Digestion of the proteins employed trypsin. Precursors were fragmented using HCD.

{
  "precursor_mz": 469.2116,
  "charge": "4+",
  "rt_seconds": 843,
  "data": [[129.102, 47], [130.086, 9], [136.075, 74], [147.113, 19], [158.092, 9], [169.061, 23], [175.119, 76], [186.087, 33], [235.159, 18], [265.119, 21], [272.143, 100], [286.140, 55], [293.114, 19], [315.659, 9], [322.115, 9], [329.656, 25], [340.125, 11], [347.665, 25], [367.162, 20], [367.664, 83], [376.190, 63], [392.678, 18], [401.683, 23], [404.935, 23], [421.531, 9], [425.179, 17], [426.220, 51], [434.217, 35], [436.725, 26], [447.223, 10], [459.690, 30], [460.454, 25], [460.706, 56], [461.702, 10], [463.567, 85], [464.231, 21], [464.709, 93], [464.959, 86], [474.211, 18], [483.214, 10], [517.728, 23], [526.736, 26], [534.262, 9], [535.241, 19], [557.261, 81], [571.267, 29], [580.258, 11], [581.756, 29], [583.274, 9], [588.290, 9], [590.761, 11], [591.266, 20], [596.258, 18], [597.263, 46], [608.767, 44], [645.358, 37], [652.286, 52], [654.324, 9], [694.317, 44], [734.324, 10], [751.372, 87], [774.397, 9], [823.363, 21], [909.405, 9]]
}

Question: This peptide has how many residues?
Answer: 15 residues in total.

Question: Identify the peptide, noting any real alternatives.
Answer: (carb)-RFSHSGSYSQHMNHR
Assignment confidence: almost certain, 99%
Competing matches: none

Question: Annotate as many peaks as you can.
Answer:
- 175.119: y1+
- 426.220: y3+
- 557.261: y4+
- 694.317: y5+
- 347.665: y5++
- 909.405: y7+
- 580.258: y9++
- 608.767: y10++
- 652.286: y11++
- 434.217: b3+
- 571.267: b4+
- 286.140: b4++
- 329.656: b5++
- 401.683: b7++
- 483.214: b8++
- 526.736: b9++
- 590.761: b10++
- 158.092: y1-NH3+
- 392.678: b7-H2O++
- 474.211: b8-H2O++
- 517.728: b9-H2O++
- 581.756: b10-H2O++
- 464.709: precursor-H2O++++
- 464.959: precursor-NH3++++
- 136.075: imm(Y)

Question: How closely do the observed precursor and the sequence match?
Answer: The error is -0.7 ppm relative to the theoretical m/z of 469.2119.

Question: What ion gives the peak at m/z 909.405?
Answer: m/z 909.405 is y7+: the last 7 residues (SQHMNHR), charge 1+.

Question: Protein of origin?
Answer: Zinc finger E-box-binding homeobox 1 (ZEB1, P37275), residues 968 to 982; it is shared, with other genes numbering 1.

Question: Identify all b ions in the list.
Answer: b3, b4, b5, b7, b8, b9 and b10.